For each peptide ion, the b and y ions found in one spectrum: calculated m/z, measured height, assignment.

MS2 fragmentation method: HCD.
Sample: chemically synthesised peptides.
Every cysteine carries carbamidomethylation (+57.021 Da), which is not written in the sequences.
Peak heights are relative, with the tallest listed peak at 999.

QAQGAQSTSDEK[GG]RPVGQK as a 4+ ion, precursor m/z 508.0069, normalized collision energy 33
147.113 70 y1
200.103 150 b2
328.162 60 b3
332.193 130 y3
385.183 120 b4
390.879 20 y9(3+)
419.890 40 y10(3+)
453.572 30 y11(3+)
456.220 160 b5
463.780 90 y7(2+)
525.269 30 y13(3+)
528.314 260 y5
584.279 40 b6
585.815 250 y9(2+)
629.331 839 y10(2+)
679.855 519 y11(2+)
684.415 30 y6
723.371 999 y12(2+)
787.400 100 y13(2+)
822.919 20 y14(2+)
851.429 70 y15(2+)
1055.596 20 y8

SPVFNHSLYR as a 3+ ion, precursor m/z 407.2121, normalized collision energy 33
175.119 250 y1
185.092 230 b2
284.160 140 b3
338.182 719 y2
341.669 30 b6(2+)
395.204 270 y6(2+)
451.266 260 y3
468.738 440 y7(2+)
518.272 290 y8(2+)
523.259 10 b9(2+)
538.298 999 y4
545.272 10 b5
566.799 40 y9(2+)
675.357 440 y5
789.400 420 y6
936.469 210 y7
1035.537 20 y8

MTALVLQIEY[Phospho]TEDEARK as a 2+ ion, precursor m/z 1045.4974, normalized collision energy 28
304.133 430 b3
417.217 559 b4
503.294 160 y4
516.285 509 b5
629.369 130 b6
757.428 180 b7
787.859 140 y12(2+)
837.393 440 y13(2+)
848.411 160 y7
929.453 120 y15(2+)
979.977 120 y16(2+)
1091.441 310 y8
1220.483 749 y9
1333.567 999 y10
1461.626 330 y11
1574.710 929 y12
1673.778 140 y13